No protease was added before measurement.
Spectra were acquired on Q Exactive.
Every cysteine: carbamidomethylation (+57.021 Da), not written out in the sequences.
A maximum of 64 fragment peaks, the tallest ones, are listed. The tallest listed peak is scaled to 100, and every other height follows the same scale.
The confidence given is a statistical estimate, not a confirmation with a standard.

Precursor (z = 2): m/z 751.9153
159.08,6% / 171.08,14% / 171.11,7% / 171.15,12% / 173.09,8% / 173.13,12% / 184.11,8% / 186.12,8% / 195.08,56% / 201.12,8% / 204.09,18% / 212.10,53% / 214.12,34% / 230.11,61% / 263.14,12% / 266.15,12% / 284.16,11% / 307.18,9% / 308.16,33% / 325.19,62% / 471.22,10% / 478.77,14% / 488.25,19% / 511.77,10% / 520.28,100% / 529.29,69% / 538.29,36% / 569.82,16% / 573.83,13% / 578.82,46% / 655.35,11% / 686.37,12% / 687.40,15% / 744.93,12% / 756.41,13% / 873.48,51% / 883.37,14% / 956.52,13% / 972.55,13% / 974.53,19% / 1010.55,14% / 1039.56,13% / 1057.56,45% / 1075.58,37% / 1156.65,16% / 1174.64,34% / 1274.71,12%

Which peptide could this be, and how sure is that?
NPIYKSAVTTVVNP (confidence 99%)

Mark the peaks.
y(2) (230.11) | y(5) (529.29) | b(2) (212.10) | b(3) (325.19) | b(4) (488.25) | b(8) (873.48) | b(9) (974.53) | b(10) (1075.58) | b(10)^2 (538.29) | b(11) (1174.64) | y(12)-NH3 (1274.71) | y(13)-NH3^2 (686.37) | b(2)-NH3 (195.08) | b(3)-H2O (307.18) | b(3)-NH3 (308.16) | b(4)-NH3 (471.22) | b(7)-H2O (756.41) | b(9)-H2O (956.52) | b(9)-H2O^2 (478.77) | b(10)-H2O (1057.56) | b(11)-H2O (1156.65) | b(11)-H2O^2 (578.82) | a(2) (184.11) | SA internal (159.08) | AV internal (171.11) | VT-CO internal (173.13) | VN-CO internal (186.12) | VT internal (201.12) | VN internal (214.12)

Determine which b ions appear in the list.
b2, b3, b4, b8, b9, b10 and b11.

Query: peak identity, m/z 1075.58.
The ion observed at m/z 1075.58 is b(10). It represents the first 10 residues (NPIYKSAVTT), charge 1+.